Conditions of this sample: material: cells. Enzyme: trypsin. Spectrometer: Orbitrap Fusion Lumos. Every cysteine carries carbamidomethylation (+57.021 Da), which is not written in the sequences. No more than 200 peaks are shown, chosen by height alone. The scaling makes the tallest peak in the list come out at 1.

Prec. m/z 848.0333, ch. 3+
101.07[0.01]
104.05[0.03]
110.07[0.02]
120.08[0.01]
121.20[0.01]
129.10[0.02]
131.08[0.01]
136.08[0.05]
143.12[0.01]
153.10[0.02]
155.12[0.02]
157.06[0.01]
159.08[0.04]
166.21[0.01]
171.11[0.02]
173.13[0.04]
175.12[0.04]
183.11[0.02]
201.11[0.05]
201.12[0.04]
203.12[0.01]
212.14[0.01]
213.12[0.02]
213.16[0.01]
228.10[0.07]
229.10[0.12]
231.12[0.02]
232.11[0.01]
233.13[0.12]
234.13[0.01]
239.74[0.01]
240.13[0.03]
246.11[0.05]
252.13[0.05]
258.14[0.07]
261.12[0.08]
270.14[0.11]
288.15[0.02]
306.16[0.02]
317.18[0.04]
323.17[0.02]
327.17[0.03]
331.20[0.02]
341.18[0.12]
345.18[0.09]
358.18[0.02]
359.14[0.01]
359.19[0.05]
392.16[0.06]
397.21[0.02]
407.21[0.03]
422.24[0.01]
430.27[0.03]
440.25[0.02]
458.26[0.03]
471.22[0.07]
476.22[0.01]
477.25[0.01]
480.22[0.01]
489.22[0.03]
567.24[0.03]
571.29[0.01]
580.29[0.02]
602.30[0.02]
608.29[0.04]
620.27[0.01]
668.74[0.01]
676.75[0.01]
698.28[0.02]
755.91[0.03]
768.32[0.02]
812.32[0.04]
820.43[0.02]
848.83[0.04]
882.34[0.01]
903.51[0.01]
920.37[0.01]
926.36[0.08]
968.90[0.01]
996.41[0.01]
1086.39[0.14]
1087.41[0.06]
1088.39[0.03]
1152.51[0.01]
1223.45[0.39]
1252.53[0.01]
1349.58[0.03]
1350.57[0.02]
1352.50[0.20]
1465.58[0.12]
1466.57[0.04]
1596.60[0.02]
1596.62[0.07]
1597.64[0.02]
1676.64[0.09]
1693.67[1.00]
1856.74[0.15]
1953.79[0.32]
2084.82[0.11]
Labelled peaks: 104.05 immonium M, 110.07 immonium H, 131.08 SA-CO internal, 136.08 immonium Y, 143.12 AV-CO internal, 159.08 SA internal, 171.11 AV internal, 173.13 a2, 175.12 y1, 183.11 b2-H2O, 201.11 MP-CO internal, 201.12 b2, 203.12 VM-CO internal, 228.10 SSA-H2O internal, 229.10 MP internal, 231.12 VM internal, 233.13 PY-CO internal, 234.13 PY-CO internal+i, 240.13 SAV-H2O internal, 246.11 SSA internal, 258.14 SAV internal, 261.12 PY internal, 270.14 b3-H2O, 288.15 b3, 306.16 y2, 331.20 a4, 341.18 b4-H2O, 345.18 SSAV internal, 358.18 PYP internal, 359.19 b4, 392.16 MPY internal, 407.21 y3, 430.27 a5, 440.25 b5-H2O, 458.26 b5, 471.22 PMLE internal, 489.22 MPYP internal, 567.24 y4, 571.29 b6-H2O, 602.30 PYPML internal, 608.29 PMLEH internal, 676.75 y10^2, 698.28 y5, 768.32 PMLEHC internal, 812.32 y6, 926.36 y7, 1086.39 y8, 1223.45 y9, 1352.50 y10, 1465.58 y11, 1466.57 y11+i, 1596.62 y12, 1676.64 y13-NH3, 1693.67 y13, 1856.74 y14, 1953.79 y15, 2084.82 y16
Candidate sequences:
1. LSSAVMPYPMLEHCNNMCTMR | 99%
Mods: only the fixed ones; Calculated mass: 2541.0765 Da; Error: +0.6 ppm; Matched intensity: 85%; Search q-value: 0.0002; Precursor neutral mass: 2541.078 Da; Residues whose order the peaks leave open: L1-S2